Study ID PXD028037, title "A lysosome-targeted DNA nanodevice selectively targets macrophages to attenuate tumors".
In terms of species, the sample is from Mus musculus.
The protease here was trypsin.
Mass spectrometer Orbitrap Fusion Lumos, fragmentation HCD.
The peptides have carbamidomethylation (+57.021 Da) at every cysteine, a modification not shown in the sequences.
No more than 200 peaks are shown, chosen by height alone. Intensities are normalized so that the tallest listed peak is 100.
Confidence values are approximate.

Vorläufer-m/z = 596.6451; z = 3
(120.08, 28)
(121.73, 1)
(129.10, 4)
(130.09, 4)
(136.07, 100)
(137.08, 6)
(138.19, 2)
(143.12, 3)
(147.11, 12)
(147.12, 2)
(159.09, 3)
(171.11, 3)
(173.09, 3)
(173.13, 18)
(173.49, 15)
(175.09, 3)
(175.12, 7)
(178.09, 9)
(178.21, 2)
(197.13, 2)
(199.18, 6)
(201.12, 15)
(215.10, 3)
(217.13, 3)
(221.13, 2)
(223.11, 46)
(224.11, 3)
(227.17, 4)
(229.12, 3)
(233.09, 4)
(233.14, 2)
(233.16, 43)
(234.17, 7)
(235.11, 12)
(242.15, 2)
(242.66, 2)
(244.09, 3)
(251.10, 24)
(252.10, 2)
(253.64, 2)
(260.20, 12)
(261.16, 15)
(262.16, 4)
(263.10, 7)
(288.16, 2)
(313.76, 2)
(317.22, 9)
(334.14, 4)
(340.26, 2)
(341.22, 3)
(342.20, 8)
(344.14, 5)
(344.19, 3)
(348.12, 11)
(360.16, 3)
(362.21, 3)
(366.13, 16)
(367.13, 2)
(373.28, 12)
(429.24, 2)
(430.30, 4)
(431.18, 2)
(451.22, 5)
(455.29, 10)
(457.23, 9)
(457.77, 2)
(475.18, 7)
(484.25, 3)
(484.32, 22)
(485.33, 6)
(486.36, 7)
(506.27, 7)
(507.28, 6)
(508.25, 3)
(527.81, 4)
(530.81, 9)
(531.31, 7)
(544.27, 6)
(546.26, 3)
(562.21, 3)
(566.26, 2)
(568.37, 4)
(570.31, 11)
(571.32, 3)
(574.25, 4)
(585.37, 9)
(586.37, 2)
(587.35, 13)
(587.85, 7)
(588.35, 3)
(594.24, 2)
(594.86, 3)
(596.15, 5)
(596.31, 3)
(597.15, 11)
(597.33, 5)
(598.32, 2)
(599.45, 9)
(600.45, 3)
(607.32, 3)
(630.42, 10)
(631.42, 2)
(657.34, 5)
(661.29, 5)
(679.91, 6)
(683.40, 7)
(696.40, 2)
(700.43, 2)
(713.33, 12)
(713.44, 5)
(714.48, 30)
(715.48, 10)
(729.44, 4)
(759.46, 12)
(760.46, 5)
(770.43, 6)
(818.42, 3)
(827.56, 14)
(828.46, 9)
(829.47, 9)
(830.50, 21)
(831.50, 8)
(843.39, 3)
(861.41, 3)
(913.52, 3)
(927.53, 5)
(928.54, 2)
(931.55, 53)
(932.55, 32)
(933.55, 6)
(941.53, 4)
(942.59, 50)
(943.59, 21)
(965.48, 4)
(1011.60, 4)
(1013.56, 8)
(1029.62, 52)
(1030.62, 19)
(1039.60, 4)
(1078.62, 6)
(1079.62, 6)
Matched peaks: 175.12 y1 +R | 484.32 y4 +PVI | 242.66 y4^2 | 585.37 y5 +T | 713.44 y6 +Q | 828.46 y7 +D | 927.53 y8 +V | 201.12 b2 +SL | 288.16 b3 +S | 861.41 b8 | 696.40 y6-NH3 | 843.39 b8-H2O | 173.13 a2 | 120.08 F immonium | 485.33 y4+i | 586.37 y5+i | 829.47 y7+i | 928.54 y8+i
Top candidate: SLSPFDDVVDQTPVIR (90%)
Modified residues: none; Monoisotopic mass: 1786.9101 Da; Bonds covered: 8 of 15; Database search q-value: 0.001; From protein: E3 ubiquitin-protein ligase RNF213 (Rnf213, E9Q555); Order not fixed by the main ion series: S1-L2, P4-V8, P13-I15
Probably co-isolated: LFTAESLIGLK (2+), giving 147.11 y1 | 260.20 y2 | 261.16 b2 | 317.22 y3 | 362.21 b3 | 430.30 y4 | 630.42 y6 | 759.46 y7 | 830.50 y8 | 931.55 y9 | 1078.62 y10